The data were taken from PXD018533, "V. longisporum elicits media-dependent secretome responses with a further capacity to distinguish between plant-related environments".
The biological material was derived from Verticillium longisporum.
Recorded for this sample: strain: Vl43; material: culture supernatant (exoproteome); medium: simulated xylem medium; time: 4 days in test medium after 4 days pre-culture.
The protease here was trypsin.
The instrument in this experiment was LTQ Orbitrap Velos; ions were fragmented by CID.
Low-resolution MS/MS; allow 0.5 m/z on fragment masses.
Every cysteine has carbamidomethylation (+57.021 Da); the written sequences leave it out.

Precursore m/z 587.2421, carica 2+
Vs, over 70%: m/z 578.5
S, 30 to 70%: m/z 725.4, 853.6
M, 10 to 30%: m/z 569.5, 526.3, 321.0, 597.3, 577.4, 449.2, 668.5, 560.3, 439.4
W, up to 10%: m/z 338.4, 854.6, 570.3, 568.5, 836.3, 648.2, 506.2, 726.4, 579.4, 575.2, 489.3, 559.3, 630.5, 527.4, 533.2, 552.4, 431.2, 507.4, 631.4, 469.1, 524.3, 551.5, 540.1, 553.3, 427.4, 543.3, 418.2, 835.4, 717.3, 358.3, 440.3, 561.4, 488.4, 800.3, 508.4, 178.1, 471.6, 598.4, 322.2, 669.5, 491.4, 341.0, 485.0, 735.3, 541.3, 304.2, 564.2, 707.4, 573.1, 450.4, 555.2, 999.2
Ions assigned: {"578.5": "precursor-H2O++", "725.4": "y7+", "853.6": "y8+", "526.3": "y4+", "321.0": "b2+", "597.3": "y5+", "577.4": "b5+", "449.2": "b3+", "668.5": "y6+", "560.3": "b5-NH3+", "439.4": "y3+", "338.4": "y2+", "854.6": "y8+ isotope", "836.3": "b8+", "648.2": "b6+", "506.2": "b4+", "726.4": "y7+ isotope", "489.3": "b4-NH3+", "559.3": "b5-H2O+", "527.4": "y4+ isotope", "431.2": "b3-H2O+", "427.4": "y8++", "835.4": "y8-H2O+", "717.3": "b7-H2O+", "440.3": "y3+ isotope", "561.4": "b5-NH3+ isotope", "488.4": "b4-H2O+", "598.4": "y5+ isotope", "669.5": "y6+ isotope", "450.4": "b3+ isotope"}
Best match: CCQGAASTYR
Certainty: firm
Elemental formula: C45H72N16O17S2 | Theoretical neutral mass: 1172.4703 Da | Mass error: -0.5 ppm | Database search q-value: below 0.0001 | Measured neutral mass: 1172.470 Da